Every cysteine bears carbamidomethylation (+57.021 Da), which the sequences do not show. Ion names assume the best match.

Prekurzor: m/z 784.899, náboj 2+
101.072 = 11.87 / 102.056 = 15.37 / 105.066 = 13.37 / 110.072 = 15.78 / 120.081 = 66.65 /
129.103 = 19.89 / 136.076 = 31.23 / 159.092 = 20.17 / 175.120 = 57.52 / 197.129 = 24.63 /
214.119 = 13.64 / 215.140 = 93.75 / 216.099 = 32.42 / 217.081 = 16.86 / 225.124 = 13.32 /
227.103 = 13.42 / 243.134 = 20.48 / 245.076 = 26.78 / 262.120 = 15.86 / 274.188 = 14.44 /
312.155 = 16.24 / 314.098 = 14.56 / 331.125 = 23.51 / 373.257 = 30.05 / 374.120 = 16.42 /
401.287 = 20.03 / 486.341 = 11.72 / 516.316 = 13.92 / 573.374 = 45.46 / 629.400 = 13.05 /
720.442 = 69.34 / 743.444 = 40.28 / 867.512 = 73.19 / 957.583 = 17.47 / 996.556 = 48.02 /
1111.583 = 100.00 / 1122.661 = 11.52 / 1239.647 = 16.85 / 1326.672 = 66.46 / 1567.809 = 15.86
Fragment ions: 175.120 [y_1 +R]; 274.188 [y_2 +V]; 373.257 [y_3 +V]; 486.341 [y_4 +I]; 573.374 [y_5 +S]; 720.442 [y_6 +F]; 867.512 [y_7 +F]; 996.556 [y_8 +E]; 1111.583 [y_9 +D]; 1239.647 [y_10 +Q]; 1326.672 [y_11 +S]; 243.134 [b_2 +EI]; 225.124 [b_2-H2O]; 312.155 [b_3-H2O]; 102.056 [a_1]; 215.140 [a_2]; 216.099 [internal-SQ]; 217.081 [internal-DE-CO]; 245.076 [internal-DE]; 331.125 [internal-SQD]; 101.072 [imm Q]; 120.081 [imm F]
Likeliest peptide: EISQDEFFSIVVR
Estimated confidence: 0.99
Lower-ranked matches: none close
Mods: none
Formula: C71H109N17O23
Matched intensity: 72%
Bonds covered: 11 of 12
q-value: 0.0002
Order not fixed by the main ion series: E1-I2

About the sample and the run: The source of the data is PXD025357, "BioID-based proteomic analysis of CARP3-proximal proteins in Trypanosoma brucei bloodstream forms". Species sampled: Trypanosoma brucei. Sample details: material: cells; time: bloodstream form. Protease for the digest: trypsin. Recorded on Q Exactive. Multiply charged fragments may be listed at their singly charged m/z, since the data were charge-deconvoluted.